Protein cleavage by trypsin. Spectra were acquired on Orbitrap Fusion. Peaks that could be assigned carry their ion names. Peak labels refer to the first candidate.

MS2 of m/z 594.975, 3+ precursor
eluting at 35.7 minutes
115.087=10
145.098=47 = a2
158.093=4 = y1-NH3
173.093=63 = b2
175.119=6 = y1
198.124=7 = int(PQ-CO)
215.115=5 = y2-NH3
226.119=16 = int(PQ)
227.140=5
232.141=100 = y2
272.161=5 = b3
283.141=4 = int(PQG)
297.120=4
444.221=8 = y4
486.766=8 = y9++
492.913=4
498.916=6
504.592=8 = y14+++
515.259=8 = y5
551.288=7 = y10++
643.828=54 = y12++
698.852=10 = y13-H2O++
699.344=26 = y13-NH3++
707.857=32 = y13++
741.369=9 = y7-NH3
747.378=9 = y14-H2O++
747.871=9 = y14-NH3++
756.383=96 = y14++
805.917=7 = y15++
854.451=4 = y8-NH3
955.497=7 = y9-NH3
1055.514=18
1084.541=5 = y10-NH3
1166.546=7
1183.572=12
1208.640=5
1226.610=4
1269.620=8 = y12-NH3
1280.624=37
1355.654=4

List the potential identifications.
TAVPQGQETLSRAPDGR
Estimated confidence: secure